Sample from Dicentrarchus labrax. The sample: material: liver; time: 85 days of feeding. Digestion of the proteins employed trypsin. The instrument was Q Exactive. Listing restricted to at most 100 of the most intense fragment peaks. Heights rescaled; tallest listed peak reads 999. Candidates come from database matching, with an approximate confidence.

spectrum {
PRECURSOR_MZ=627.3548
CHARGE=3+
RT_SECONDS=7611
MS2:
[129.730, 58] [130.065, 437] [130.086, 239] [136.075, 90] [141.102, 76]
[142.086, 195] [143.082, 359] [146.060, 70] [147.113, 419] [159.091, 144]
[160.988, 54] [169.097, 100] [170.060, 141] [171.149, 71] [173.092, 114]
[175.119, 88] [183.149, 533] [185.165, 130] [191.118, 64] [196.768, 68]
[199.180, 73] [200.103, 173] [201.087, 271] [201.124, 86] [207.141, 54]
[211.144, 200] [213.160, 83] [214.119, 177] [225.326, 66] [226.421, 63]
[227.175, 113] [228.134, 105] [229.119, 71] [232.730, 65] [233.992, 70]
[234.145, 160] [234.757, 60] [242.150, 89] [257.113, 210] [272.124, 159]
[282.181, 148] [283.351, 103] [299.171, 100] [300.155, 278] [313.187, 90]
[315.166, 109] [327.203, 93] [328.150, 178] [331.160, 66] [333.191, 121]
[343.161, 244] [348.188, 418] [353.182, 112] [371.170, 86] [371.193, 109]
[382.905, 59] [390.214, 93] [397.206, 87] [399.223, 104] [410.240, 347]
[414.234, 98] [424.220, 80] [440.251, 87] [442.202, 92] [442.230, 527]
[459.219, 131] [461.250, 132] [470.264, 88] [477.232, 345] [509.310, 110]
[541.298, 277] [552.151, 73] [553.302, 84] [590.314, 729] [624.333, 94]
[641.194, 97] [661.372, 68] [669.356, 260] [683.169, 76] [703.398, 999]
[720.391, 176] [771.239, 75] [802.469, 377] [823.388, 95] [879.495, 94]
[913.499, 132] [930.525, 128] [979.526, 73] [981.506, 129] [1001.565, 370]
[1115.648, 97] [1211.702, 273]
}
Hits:
  AAAEVVQPLAQVLLENSK, probability 99%
Modified residues: none
Molecular formula: C83H142N22O27
Theoretical neutral mass: 1879.0415 Da
Precursor mass error: +0.6 ppm
Share of listed intensity explained: 70%
Bonds covered: 15 of 17
Source protein: Cysteine--tRNA ligase, cytoplasmic (cars1, A0A8C4EUS7)
Location: 263-280
Taxon: Dicentrarchus labrax
Measured neutral mass: 1879.043 Da
Fragment annotation: 147.113 y1, 234.145 y2, 348.188 y3, 477.232 y4, 590.314 y5, 703.398 y6, 802.469 y7, 930.525 y8, 1001.565 y9, 1211.702 y11, 143.082 b2, 214.119 b3, 343.161 b4, 442.230 b5, 541.298 b6, 669.356 b7, 879.495 b9, 130.086 y1-17, 331.160 y3-17, 459.219 y4-18, 913.499 y8-17, 661.372 y12-18^2+, 424.220 b5-18, 315.166 a4, 414.234 a5, 173.092 internal AE-28, 183.149 internal PL-28, 185.165 internal VL-28, 199.180 internal LL-28, 200.103 internal AQ, 201.087 internal AE, 201.124 internal EV-28, 211.144 internal PL, 213.160 internal VL, 227.175 internal LL, 228.134 internal VQ, 229.119 internal EV, 272.124 internal AAE, 282.181 internal PLA, 299.171 internal AQV, 300.155 internal AEV, 313.187 internal LAQ, 327.203 internal VVQ, 371.193 internal AAEV, 399.223 internal AEVV, 410.240 internal QPLA, 470.264 internal LLEN, 509.310 internal PLAQV